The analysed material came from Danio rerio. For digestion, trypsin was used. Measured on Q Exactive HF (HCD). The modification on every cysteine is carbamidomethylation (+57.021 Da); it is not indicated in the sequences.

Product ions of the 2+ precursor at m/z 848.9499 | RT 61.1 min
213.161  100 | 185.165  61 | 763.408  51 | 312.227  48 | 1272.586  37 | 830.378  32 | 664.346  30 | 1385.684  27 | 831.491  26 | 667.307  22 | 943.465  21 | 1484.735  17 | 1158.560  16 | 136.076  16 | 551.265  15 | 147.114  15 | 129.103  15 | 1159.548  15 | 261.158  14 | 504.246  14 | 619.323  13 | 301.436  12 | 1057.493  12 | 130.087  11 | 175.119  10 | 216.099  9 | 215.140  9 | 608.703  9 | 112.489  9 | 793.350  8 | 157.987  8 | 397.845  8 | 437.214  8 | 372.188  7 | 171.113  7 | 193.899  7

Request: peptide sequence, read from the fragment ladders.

The precursor appears at m/z 848.9499 with charge 2+; its neutral mass is 1695.885 Da.

y ladder, starting at 19.018 for water plus a proton, read from the C-terminus:
y1 147.114: +128.096 = K
y2 261.158: +114.044 = N
y4 504.246: +243.088 = a mass that would fit D + Q, or E + N, or G + W
y5 667.307: +163.061 = Y
y6 830.378: +163.071 = Y
y7 943.465: +113.087 = L/I
y8 1057.493: +114.028 = N
y9 1158.560: +101.067 = T
y10 1272.586: +114.026 = N
y11 1385.684: +113.098 = L/I
y12 1484.735: +99.051 = V
How far from the last y ion to MH+? 212.16 = a mass that would fit L/I + V

The b ions, taken from the N-terminus, build up from a proton (1.007):
b2 213.161: +212.154 = a mass that would fit L/I + V
b3 312.227: +99.066 = V

These steps get as far as (212.154 Da)VLNTNLYY(243.088 Da)NK, leaving the gaps open. Leu and Ile weigh the same, so both are written L.

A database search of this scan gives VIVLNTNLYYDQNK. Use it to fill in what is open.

Gap 212.154 -> VI (212.152)
Gap 243.088 -> DQ (243.086)
Its calculated mass is 1695.883 Da, and the precursor gives 1695.885.

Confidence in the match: almost certain, 99%
Ions assigned: y1-H2O+ 129.103; y1-NH3+ 130.087; imm. Y 136.076; y1+ 147.114; a2+ 185.165; b2+ 213.161; internal-NT 216.099; y2+ 261.158; b3+ 312.227; y3-NH3+ 372.188; y4+ 504.246; y5+ 667.307; y6+ 830.378; y7+ 943.465; y8+ 1057.493; y9+ 1158.560; y10+ 1272.586; y11+ 1385.684; y12+ 1484.735